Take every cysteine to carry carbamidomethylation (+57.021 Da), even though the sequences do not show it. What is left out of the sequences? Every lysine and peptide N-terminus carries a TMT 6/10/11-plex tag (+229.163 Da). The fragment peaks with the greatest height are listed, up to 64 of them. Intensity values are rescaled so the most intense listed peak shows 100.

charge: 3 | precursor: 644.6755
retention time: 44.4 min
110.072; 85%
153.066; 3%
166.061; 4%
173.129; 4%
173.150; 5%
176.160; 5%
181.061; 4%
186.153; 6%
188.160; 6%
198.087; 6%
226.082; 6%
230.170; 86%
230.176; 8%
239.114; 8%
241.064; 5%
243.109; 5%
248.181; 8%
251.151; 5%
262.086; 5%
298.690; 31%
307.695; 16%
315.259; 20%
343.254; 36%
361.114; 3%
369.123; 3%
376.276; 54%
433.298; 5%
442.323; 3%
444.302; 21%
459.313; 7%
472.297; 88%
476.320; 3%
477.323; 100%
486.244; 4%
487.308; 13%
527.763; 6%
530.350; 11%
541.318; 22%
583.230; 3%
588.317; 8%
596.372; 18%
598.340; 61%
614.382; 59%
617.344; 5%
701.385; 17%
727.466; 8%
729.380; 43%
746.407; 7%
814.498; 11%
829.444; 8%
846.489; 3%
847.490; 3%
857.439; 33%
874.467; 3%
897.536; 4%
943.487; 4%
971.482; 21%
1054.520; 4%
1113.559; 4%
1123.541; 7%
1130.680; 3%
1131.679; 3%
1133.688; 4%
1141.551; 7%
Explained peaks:
376.276 → y1 +K
477.323 → y2 +T
614.382 → y3 +H
307.695 → y3++
727.466 → y4 +I
814.498 → y5 +S
343.254 → b1 +L
472.297 → b2 +E
541.318 → b3 +S(-h2o)
598.340 → b4 +G
729.380 → b5 +M
857.439 → b6 +Q
971.482 → b7 +N
459.313 → y2-H2O
596.372 → y3-H2O
298.690 → y3-H2O++
897.536 → y6-CH4SO
1054.520 → b8-CH4SO
1141.551 → b9-CH4SO
315.259 → a1
444.302 → a2
701.385 → a5
829.444 → a6
943.487 → a7
239.114 → int(HT)
243.109 → int(QN)
251.151 → int(IH)
262.086 → int(NM(ox))
110.072 → Imm-H
230.170 → cleaved tag
Best hit: LES(-h2o)GMQNM(ox)SIHTK
Match probability: 90%
Modifications: dehydration on S3 and oxidation on M8
Bonds covered: 12 of 12
Neutral mass: 1931.005 Da
Order not shown by the fragments: none

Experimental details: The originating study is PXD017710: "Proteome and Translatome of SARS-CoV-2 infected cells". The origin of the sample is Homo sapiens. Sample conditions: run type: fraction series; material: cells; fraction: 8. Proteolysis: trypsin. Instrument: Q Exactive HF; fragmentation: HCD.